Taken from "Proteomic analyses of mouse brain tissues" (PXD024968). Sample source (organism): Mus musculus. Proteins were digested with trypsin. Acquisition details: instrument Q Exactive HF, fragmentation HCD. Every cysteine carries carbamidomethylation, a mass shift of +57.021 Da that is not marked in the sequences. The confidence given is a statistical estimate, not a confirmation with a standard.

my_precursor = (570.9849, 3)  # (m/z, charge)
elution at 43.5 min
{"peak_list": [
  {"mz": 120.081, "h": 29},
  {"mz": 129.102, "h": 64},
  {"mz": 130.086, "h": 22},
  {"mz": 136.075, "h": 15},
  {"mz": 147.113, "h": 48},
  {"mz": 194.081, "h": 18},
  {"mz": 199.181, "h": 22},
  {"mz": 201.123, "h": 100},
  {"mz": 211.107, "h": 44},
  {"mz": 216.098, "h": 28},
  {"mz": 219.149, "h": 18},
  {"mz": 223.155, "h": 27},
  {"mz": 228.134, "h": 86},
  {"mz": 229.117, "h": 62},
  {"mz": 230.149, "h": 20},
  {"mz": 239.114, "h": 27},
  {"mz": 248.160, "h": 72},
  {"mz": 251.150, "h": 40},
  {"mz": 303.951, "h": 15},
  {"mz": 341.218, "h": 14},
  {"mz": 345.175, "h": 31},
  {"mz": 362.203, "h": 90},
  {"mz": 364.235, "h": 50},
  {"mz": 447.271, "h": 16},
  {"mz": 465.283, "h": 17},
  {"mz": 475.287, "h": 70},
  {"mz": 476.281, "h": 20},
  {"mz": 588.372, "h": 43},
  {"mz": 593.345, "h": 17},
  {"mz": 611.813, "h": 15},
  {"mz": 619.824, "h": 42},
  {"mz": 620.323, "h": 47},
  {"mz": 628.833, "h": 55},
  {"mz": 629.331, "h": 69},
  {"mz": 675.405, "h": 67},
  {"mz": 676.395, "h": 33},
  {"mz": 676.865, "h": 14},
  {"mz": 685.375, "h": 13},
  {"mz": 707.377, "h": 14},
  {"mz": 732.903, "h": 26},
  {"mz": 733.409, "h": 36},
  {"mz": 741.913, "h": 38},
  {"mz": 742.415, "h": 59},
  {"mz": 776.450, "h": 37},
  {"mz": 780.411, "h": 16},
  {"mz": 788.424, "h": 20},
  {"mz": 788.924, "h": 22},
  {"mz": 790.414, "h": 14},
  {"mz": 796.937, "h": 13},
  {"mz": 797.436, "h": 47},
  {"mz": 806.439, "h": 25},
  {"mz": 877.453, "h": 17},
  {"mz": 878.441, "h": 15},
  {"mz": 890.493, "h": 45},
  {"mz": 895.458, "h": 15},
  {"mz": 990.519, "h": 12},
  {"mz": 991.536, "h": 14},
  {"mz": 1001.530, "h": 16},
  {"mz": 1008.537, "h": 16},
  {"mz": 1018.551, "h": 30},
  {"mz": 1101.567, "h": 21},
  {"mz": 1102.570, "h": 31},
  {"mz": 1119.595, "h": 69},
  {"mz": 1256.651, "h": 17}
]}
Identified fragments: [(147.113, "y(1) +K"), (248.160, "y(2) +T"), (362.203, "y(3) +N"), (475.287, "y(4) +I"), (588.372, "y(5) +L"), (675.405, "y(6) +S"), (776.450, "y(7) +T"), (890.493, "y(8) +N"), (1018.551, "y(9) +Q"), (1119.595, "y(10) +T"), (1256.651, "y(11) +H"), (628.833, "y(11)++"), (685.375, "y(12)++ +L"), (741.913, "y(13)++ +L"), (228.134, "b(2) +VQ"), (341.218, "b(3) +L"), (129.102, "y(1)-H2O"), (130.086, "y(1)-NH3"), (230.149, "y(2)-H2O"), (345.175, "y(3)-NH3"), (1001.530, "y(9)-NH3"), (1102.570, "y(10)-NH3"), (619.824, "y(11)-H2O++"), (620.323, "y(11)-NH3++"), (676.865, "y(12)-NH3++"), (733.409, "y(13)-NH3++"), (796.937, "y(14)-H2O++"), (797.436, "y(14)-NH3++"), (211.107, "b(2)-NH3"), (201.123, "int SL"), (216.098, "int NT"), (223.155, "int LH-CO"), (239.114, "int HT"), (251.150, "int LH"), (364.235, "int LLH"), (465.283, "int LLHT"), (629.331, "y(11)++ isotope"), (742.415, "y(13)++ isotope")]
Interpretation: VQLLHTQNTSLINTK isolated at M+1 (0.65); or VQ(deam)LLHTQNTSLINTK (0.20); or anything else (0.15)
The extra dalton could be deamidation or an isotope peak.
Precursor neutral mass: 1709.933 Da (M+1 peak)